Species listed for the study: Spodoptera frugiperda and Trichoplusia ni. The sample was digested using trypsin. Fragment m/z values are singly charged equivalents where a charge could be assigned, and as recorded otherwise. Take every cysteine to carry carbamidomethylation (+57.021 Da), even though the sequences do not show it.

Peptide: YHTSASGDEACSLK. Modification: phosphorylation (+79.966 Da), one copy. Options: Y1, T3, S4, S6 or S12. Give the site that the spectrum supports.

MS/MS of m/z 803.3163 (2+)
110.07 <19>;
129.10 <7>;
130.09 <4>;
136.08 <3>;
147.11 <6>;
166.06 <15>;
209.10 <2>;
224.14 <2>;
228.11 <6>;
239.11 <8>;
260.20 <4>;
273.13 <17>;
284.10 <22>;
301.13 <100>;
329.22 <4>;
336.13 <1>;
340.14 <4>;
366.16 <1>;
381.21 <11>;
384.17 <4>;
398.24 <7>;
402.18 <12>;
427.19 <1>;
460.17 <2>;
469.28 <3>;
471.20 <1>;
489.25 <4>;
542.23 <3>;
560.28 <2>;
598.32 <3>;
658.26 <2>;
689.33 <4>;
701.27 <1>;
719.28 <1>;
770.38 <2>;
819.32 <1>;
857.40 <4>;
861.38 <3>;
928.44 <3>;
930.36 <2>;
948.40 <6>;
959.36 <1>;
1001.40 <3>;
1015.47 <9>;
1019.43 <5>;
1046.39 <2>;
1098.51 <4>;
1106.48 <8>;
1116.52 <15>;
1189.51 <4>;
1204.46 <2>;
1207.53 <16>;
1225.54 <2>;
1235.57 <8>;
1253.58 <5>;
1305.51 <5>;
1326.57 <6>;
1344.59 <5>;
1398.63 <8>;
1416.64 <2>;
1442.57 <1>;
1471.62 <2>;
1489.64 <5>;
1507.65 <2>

A modification at S12 accounts for y3 at 427.19, y5 at 658.26 and b8 at 819.32, whereas one at S6 does not. The signal assigned to y5 at 658.26, b8 at 819.32 and y9 at 1046.39 is compatible with S12 and not with S4. Ion evidence (b3 at 402.18, y9 at 1046.39 and y11 at 1204.46) fits S12, not T3. YHTSASGDEACS[+79.9663]LK, modified at S12.

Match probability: 99%
Assigned peaks: H immonium = 110.07 | y1-H2O = 129.10 | y1-NH3 = 130.09 | Y immonium = 136.08 | y1 = 147.11 | HT internal = 239.11 | y2 = 260.20 | a2 = 273.13 | b2 = 301.13 | y3-H3PO4 = 329.22 | b3-H2O = 384.17 | b3 = 402.18 | y3 = 427.19 | b4-H2O = 471.20 | y4-H3PO4 = 489.25 | b5-H2O = 542.23 | y5-H3PO4 = 560.28 | y5 = 658.26 | y6-H3PO4 = 689.33 | b8 = 819.32 | y8-H3PO4 = 861.38 | b9-H2O = 930.36 | y8 = 959.36 | b10-H2O = 1001.40 | y9 = 1046.39 | y11-H3PO4 = 1106.48 | y11 = 1204.46 | y12-H3PO4 = 1207.53 | y12 = 1305.51 | y13-H3PO4 = 1344.59 | y13 = 1442.57